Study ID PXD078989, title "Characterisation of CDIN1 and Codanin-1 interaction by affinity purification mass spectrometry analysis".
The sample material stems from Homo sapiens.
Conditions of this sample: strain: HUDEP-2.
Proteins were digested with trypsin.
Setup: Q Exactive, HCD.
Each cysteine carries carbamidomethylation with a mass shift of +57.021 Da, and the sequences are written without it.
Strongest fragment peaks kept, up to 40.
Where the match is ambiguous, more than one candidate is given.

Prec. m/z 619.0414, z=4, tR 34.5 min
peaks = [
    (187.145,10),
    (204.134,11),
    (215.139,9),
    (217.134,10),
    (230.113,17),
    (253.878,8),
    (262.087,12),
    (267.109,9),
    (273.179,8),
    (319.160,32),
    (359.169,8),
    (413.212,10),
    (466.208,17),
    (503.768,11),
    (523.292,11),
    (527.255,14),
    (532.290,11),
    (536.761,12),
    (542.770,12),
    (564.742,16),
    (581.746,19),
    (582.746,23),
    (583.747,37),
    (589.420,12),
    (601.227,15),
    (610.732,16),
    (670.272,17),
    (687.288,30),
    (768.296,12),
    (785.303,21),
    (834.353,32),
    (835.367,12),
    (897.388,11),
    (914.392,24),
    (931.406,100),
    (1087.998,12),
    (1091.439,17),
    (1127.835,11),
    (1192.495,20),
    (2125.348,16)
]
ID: KKM[Oxidation]TGTLETQFTCPFCNHEK, 90%
Modified residues: oxidation on M3 | Calculated mass: 2472.1236 Da | Intensity explained: 54% | Bond coverage: 9 of 19 | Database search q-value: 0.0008 | Taxon: Homo sapiens
Peak annotations:
187.145  int TL-CO
215.139  int TL
230.113  int TQ
262.087  int TC
267.109  int HE
413.212  y3
466.208  y7(2+)
503.768  b9(2+)
527.255  y4
670.272  y10(2+)
687.288  y5
785.303  int PFCNHE
834.353  y6
897.388  y14-NH3(2+)
914.392  y7-NH3
931.406  y7
1091.439  y8
1192.495  y9